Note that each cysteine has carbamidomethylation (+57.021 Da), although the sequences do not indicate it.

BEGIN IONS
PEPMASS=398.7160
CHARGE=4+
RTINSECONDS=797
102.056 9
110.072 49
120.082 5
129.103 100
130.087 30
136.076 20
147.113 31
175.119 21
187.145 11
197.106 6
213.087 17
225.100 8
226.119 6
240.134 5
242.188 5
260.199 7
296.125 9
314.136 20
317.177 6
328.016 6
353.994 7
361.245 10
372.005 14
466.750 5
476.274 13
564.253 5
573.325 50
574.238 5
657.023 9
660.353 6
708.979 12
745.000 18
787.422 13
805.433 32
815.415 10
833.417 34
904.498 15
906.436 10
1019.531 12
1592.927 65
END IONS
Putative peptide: LKETHSHVSPDTIK, 99%
Formula: C69H114N20O23
Monoisotopic mass: 1590.8366 Da
Precursor mass error: -1.1 ppm
Intensity explained: 60%
Bond coverage: 8 of 13
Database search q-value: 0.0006
From protein: RAS guanyl-releasing protein 2 (Rasgrp2, Q9QUG9)
Residues: 258-271
Measured neutral mass: 1590.835 Da
Stretches of unproven order: L1-K2, E3-H7
Fragment matches: 147.113 -> y1; 260.199 -> y2; 361.245 -> y3; 476.274 -> y4; 573.325 -> y5; 660.353 -> y6; 242.188 -> b2; 833.417 -> b7; 466.750 -> b8^2; 1019.531 -> b9; 129.103 -> y1-H2O; 130.087 -> y1-NH3; 815.415 -> b7-H2O; 805.433 -> a7; 296.125 -> int. PDT-H2O; 314.136 -> int. PDT; 102.056 -> E immonium; 110.072 -> H immonium

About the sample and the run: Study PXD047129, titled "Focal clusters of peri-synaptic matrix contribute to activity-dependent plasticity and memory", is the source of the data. Sample from Mus musculus. Proteolytic enzyme: trypsin. The mass spectrometer used for acquisition was Q Exactive HF.